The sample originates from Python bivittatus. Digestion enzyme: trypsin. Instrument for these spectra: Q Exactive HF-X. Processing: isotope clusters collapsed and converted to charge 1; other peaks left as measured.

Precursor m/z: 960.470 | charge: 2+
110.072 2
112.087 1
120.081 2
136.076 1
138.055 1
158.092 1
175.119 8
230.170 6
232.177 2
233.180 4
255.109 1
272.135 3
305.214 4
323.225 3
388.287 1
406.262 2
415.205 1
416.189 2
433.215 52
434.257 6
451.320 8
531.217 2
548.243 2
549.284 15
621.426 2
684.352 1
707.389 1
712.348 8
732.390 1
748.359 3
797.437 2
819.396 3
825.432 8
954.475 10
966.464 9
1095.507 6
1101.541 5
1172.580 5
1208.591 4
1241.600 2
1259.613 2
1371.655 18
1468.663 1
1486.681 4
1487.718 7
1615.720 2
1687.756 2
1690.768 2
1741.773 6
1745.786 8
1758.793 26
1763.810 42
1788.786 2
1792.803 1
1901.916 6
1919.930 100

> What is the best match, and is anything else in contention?
(tmtpro)-EDYIEFASLDGSNR
Estimated confidence: 0.99

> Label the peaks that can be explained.
112.087	imm. R-NH3
120.081	imm. F
136.076	imm. Y
158.092	y1-NH3
175.119	y1
272.135	y2-NH3
305.214	tag ion
406.262	a1
415.205	y4-H2O
416.189	y4-NH3
433.215	y4
434.257	b1
531.217	y5-NH3
548.243	y5
549.284	b2
684.352	a3
712.348	b3
748.359	y7
797.437	a4
819.396	y8
825.432	b4
954.475	b5
966.464	y9
1095.507	y10
1101.541	b6
1172.580	b7
1208.591	y11
1241.600	b8-H2O
1259.613	b8
1371.655	y12
1468.663	y13-H2O
1486.681	y13
1487.718	b10
1919.930	p

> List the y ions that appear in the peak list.
y1, y4, y5, y7, y8, y9, y10, y11, y12 and y13.

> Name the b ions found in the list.
b1, b2, b3, b4, b5, b6, b7, b8 and b10.

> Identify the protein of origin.
Prolow-density lipoprotein receptor-related protein 1 (LRP1, A0A9F2R5H0), residues 2661 to 2674.

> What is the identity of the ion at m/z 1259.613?
What appears at m/z 1259.613 is b8, namely the first 8 residues (EDYIEFAS), charge 1+.